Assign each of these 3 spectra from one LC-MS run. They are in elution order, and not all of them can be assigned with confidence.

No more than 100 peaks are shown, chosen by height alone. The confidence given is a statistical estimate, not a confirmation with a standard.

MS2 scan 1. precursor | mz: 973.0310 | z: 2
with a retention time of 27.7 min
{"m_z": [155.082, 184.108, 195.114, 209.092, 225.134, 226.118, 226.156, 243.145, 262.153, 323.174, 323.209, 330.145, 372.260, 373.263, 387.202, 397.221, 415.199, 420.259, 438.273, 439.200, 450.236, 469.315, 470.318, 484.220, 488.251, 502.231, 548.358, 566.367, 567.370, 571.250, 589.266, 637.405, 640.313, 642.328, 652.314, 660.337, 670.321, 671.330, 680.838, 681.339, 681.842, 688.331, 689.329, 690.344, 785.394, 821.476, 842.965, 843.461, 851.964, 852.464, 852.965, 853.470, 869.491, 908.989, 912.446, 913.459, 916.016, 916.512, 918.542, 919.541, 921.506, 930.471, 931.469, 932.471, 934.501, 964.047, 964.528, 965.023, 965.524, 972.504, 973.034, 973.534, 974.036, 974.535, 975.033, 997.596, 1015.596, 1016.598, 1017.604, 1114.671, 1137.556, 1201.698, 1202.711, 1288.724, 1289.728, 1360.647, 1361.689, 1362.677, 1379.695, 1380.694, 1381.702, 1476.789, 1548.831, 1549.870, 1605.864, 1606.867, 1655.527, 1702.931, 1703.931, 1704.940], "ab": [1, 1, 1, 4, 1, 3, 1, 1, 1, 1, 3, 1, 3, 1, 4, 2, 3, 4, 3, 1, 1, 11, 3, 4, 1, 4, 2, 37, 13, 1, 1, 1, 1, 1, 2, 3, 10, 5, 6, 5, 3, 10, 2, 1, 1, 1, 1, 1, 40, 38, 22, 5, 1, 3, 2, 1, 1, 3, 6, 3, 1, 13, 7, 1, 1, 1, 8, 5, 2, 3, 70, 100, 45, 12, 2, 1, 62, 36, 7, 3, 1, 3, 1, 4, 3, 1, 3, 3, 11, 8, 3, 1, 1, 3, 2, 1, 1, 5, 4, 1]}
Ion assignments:
  372.26 y3
  469.32 y4
  566.37 y5
  637.41 y6
  821.48 y8
  918.54 y9
  1015.60 y10
  1114.67 y11
  1201.70 y12
  1288.72 y13
  1548.83 y15
  1605.86 y16
  1702.93 y17
  851.96 y17^2
  916.02 y18^2
  243.15 b2
  397.22 b4
  930.47 b9
  1379.70 b14
  690.34 b14^2
  997.60 y10-18
  842.97 y17-18^2
  225.13 b2-18
  226.12 b2-17
  323.17 b3-17
  640.31 b6-17
  912.45 b9-18
  1361.69 b14-18
  964.53 precursor-17^2
  973.03 precursor^2
  155.08 int. PG
  195.11 int. PP
  226.16 int. KP
  323.21 int. PPK
  415.20 int. PGPY
  420.26 int. PPPK
  450.24 int. PPPSA
  502.23 int. PGPYS
  589.27 int. PGPYSS
  373.26 y3 M+1
  470.32 y4 M+1
  567.37 y5 M+1
  843.46 y17-18^2 M+1
  852.46 y17^2 M+1
  852.97 y17^2 M+2
  853.47 y17^2 M+3
  916.51 y18^2 M+1
  919.54 y9 M+1
  931.47 b9 M+1
  932.47 b9 M+2
  965.02 precursor-17^2 M+1
  965.52 precursor-17^2 M+2
  973.53 precursor^2 M+1
  974.04 precursor^2 M+2
  974.54 precursor^2 M+3
  1016.60 y10 M+1
  1017.60 y10 M+2
  1202.71 y12 M+1
  1289.73 y13 M+1
  1380.69 b14 M+1
  1381.70 b14 M+2
  1606.87 y16 M+1
  1703.93 y17 M+1
  1704.94 y17 M+2
Best match: NKPGPYSSVPPPSAPPPKK
P(correct): 99%

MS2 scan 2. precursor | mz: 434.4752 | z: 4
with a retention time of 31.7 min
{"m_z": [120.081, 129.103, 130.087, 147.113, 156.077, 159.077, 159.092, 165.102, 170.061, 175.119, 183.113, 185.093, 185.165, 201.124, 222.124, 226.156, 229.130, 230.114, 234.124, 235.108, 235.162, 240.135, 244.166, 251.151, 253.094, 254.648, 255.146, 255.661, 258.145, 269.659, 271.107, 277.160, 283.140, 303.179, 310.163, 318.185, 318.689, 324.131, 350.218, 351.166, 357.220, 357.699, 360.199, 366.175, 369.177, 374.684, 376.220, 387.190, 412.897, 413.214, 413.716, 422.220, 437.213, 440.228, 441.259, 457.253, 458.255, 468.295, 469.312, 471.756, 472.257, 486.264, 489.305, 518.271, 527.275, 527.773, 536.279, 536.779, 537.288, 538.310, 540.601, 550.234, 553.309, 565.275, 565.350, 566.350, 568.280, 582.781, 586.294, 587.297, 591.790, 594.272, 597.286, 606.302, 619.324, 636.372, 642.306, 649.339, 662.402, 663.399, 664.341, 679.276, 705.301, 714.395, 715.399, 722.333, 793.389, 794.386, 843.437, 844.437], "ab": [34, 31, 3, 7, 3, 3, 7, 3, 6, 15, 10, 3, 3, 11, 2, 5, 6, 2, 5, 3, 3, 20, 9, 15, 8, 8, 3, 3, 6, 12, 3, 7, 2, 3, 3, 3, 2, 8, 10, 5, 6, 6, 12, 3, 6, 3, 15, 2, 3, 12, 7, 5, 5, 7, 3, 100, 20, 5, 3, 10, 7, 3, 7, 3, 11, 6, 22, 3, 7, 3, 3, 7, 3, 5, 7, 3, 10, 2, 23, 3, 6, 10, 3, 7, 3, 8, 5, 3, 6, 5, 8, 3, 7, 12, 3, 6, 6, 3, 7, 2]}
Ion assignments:
  175.12 y1
  303.18 y2
  360.20 y3
  457.25 y4
  229.13 y4^2
  586.29 y5
  714.40 y6
  357.70 y6^2
  843.44 y7
  422.22 y7^2
  471.76 y8^2
  536.28 y9^2
  350.22 b3
  664.34 b6
  793.39 b7
  440.23 y4-17
  568.28 y5-18
  413.21 y7-18^2
  527.28 y9-18^2
  591.79 y10-18^2
  518.27 b5-17
  185.17 a2
  240.14 int. EK-18
  251.15 int. LH
  258.15 int. EK
  283.14 int. PGQ
  369.18 int. EKE-18
  387.19 int. EKE
  413.72 y7-18^2 M+1
  458.26 y4 M+1
  472.26 y8^2 M+1
  527.77 y9-18^2 M+1
  536.78 y9^2 M+1
  587.30 y5 M+1
  715.40 y6 M+1
  794.39 b7 M+1
  844.44 y7 M+1
Best match: VLHNAQ[Deamidated]EVEKEPGQR
P(correct): 50%
Close rivals: VLHN[Deamidated]AQEVEKEPGQR (45%)

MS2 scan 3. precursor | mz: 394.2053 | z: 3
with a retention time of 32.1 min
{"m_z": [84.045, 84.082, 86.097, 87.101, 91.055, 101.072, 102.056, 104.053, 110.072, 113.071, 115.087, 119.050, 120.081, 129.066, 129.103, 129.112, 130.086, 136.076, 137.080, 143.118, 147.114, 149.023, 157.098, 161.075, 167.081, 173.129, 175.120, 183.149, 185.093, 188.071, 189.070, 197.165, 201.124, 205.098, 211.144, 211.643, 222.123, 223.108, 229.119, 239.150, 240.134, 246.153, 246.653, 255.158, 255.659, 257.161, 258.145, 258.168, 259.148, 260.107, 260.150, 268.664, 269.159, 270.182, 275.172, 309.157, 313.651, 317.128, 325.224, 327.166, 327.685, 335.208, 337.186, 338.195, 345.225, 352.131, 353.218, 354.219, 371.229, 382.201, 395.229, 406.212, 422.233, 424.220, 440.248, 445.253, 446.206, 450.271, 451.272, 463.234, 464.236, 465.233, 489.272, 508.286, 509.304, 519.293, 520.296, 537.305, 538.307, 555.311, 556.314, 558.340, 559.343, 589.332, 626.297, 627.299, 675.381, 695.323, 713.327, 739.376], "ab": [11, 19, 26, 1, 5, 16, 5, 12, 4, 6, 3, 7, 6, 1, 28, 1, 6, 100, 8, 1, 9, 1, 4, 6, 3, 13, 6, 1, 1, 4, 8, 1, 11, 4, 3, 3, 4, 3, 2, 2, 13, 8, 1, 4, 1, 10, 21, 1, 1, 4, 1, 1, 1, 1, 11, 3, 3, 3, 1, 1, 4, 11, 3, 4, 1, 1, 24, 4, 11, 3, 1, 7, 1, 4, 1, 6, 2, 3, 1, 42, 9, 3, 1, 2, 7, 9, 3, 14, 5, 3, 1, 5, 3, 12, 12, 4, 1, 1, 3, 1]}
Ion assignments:
  147.11 y1
  275.17 y2
  406.21 y3
  463.23 y4
  626.30 y5
  313.65 y5^2
  713.33 y6
  258.15 b2
  371.23 b3
  555.31 b5
  129.10 y1-18
  130.09 y1-17
  257.16 y2-18
  446.21 y4-17
  695.32 y6-18
  240.13 b2-18
  353.22 b3-18
  450.27 b4-18
  537.31 b5-18
  269.16 b5-18^2
  102.06 a1
  157.10 int. PS-28
  161.08 int. GM-28
  167.08 int. PS-18
  183.15 int. LP-28
  185.09 int. PS
  189.07 int. GM
  211.14 int. LP
  260.11 int. MQ
  317.13 int. GMQ
  352.13 int. YGM
  84.05 imm(E-18)
  84.08 imm(K-17)
  86.10 imm(L/I)
  101.07 imm(Q)
  104.05 imm(M)
  136.08 imm(Y)
  87.10 imm(L/I) M+1
  137.08 imm(Y) M+1
  259.15 b2 M+1
  354.22 b3-18 M+1
  451.27 b4-18 M+1
  464.24 y4 M+1
  538.31 b5-18 M+1
  556.31 b5 M+1
  627.30 y5 M+1
Best match: EKLPSYGMQK
P(correct): 99%

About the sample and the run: Sample from Homo sapiens. Sample details: treatment: SP1 motif DNA; method: label-free; digestion: trypsin and LysC. Proteins were digested with trypsin. The experiment used HCD for fragmentation.